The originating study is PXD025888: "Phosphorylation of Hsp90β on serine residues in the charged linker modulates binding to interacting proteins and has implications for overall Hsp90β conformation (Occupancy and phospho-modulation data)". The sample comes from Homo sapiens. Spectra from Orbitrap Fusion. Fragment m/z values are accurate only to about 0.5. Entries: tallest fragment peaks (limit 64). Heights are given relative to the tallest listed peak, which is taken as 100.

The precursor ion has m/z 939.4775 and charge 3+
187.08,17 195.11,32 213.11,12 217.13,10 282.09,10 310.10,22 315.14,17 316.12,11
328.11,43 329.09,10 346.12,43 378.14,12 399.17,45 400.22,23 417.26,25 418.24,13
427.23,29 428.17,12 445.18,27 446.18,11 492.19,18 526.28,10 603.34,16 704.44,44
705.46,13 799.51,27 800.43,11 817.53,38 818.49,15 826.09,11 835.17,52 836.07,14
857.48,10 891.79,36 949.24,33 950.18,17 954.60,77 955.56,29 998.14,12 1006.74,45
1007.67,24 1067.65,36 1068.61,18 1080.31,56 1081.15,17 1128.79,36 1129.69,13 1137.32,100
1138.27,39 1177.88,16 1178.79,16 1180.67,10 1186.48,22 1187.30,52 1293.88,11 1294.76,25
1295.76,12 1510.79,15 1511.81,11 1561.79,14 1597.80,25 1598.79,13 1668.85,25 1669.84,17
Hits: {"ETDVVNFDDIASSENLLHLTANR[Label:13C(6)15N(4)]PK[Label:13C(6)15N(2)]": "99%"}
Elemental formula: C108[13C]12H192N28[15N]6O43
Precursor mass error: -0.0 ppm
Protein: CD2-associated protein (CD2AP, Q9Y5K6)
Location: 471-495
Protein's organism: Homo sapiens
Assignments:
213.11	b2-H2O
328.11	b3-H2O
346.12	b3
418.24	y3
427.23	b4-H2O
445.18	b4
446.18	b4 isotope
526.28	b5-H2O
603.34	y5
704.44	y6
705.46	y6 isotope
799.51	y14++ or y7-H2O
817.53	y7
818.49	y7 isotope
826.09	y15-H2O++
835.17	y15++
891.79	y16++
949.24	y17++
954.60	y8
955.56	y8 isotope
1006.74	y18++
1067.65	y9
1068.61	y9 isotope
1080.31	y19++
1137.32	y20++
1180.67	y10
1186.48	y21++
1293.88	y23++
1294.76	y11
1295.76	y11 isotope
1510.79	y13
1511.81	y13 isotope
1597.80	y14
1598.79	y14 isotope
1668.85	y15
1669.84	y15 isotope